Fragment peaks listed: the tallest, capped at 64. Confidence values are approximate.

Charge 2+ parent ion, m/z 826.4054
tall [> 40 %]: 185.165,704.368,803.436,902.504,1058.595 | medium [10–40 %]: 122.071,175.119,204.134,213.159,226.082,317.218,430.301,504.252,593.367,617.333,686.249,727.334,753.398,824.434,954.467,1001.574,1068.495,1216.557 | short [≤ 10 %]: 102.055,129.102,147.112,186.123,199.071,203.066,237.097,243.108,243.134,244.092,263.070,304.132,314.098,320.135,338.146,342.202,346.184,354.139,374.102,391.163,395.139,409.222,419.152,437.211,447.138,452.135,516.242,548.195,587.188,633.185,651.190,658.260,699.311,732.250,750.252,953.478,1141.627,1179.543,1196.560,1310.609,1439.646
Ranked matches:
1. VIENQDEAC[Carbamidomethyl]YILGK (prob. 99%)
Elemental formula: C71H114N18O25S | Calculated mass: 1650.7923 Da | Mass error: +2.4 ppm | Explained intensity: 34% | Bonds covered: 12 of 13 | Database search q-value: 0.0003
Assigned peaks:
| m/z | ion |
|---|---|
| 102.055 | immonium E |
| 129.102 | y1-H2O |
| 147.112 | y1 |
| 185.165 | a2 |
| 186.123 | y2-H2O |
| 204.134 | y2 |
| 213.159 | b2 |
| 317.218 | y3 |
| 342.202 | b3 |
| 395.139 | int(AC[Carbamidomethyl]Y) |
| 430.301 | y4 |
| 593.367 | y5 |
| 753.398 | y6 |
| 824.434 | y7 |
| 953.478 | y8 |
| 1068.495 | y9 |
| 1179.543 | y10-NH3 |
| 1196.560 | y10 |
| 1310.609 | y11 |
| 1439.646 | y12 |

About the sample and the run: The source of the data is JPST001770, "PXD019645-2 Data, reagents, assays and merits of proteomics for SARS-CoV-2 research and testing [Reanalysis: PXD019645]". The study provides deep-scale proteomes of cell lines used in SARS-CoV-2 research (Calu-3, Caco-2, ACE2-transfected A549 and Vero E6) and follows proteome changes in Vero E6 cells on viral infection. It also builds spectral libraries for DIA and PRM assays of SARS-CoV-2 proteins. enzyme=trypsin. Instrument: Orbitrap Fusion Lumos.